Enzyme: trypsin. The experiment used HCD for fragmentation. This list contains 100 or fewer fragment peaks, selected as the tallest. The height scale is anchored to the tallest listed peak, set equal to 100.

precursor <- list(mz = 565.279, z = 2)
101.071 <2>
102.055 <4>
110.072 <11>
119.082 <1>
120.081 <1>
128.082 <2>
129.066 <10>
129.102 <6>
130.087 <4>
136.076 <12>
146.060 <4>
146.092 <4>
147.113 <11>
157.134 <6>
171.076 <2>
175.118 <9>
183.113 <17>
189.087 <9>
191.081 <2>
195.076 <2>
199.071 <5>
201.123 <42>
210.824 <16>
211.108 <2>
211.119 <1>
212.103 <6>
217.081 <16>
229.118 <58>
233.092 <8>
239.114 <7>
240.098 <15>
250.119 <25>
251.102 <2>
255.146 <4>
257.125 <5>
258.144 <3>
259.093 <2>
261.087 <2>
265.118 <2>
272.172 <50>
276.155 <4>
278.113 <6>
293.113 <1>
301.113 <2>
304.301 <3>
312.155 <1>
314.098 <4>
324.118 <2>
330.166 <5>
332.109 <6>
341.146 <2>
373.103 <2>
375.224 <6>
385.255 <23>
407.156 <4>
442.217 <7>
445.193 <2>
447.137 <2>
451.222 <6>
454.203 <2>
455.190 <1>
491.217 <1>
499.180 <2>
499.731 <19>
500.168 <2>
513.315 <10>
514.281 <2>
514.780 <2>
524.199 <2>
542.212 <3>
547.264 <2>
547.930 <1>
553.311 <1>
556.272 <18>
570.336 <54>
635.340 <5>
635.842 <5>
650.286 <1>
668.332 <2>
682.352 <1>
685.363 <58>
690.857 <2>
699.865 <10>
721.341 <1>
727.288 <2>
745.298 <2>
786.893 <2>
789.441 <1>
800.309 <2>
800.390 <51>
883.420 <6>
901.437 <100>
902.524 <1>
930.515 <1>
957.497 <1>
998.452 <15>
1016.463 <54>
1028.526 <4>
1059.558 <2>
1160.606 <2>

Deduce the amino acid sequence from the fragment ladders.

Precursor neutral mass is 1128.543 Da (m/z 565.279, charge state 2+).

From the C-terminus, the y series, with water plus one proton (19.018) as its origin:
y1 175.118: +156.100 = R
y2 272.172: +97.054 = P
y3 385.255: +113.083 = L/I
y4 513.315: +128.060 = Q
y5 570.336: +57.021 = G
y6 685.363: +115.027 = D
y7 800.390: +115.027 = D
y8 901.437: +101.047 = T
y9 1016.463: +115.026 = D
Intact peptide (MH+) less the final y ion: 113.09 = L/I

From a start of one proton (1.007), the b ions read from the N-terminal end:
b2 229.118: +228.111 = a gap consistent with D + L/I, or E + V, or M + P
b3 330.166: +101.048 = T
b4 445.193: +115.027 = D
b 745.298: +300.105 = a gap consistent with H + Y, or N + W
Remaining mass between the last b ion and MH+ - H2O: 366.24 = an unassigned stretch

Match = LDTDDGQLPR, mass (calc.) = 1128.541 Da. The ladders do not distinguish L from I.

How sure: confident
Annotated peaks:
101.071 imm. Q
175.118 y1
189.087 int(DT-CO)
199.071 int(DT-H2O)
201.123 a2
211.108 b2-H2O
217.081 int(DT)
229.118 b2
255.146 y2-NH3
272.172 y2
301.113 int(DGQ)
312.155 b3-H2O
314.098 int(DTD-H2O)
330.166 b3
332.109 int(DTD)
385.255 y3
442.217 y8-H2O(2+)
445.193 b4
447.137 int(DTDD)
451.222 y8(2+)
499.731 y9-H2O(2+)
513.315 y4
542.212 b5-H2O
553.311 y5-NH3
556.272 precursor-H2O(2+)
570.336 y5
668.332 y6-NH3
685.363 y6
727.288 b7-H2O
745.298 b7
800.390 y7
883.420 y8-H2O
901.437 y8
998.452 y9-H2O
1016.463 y9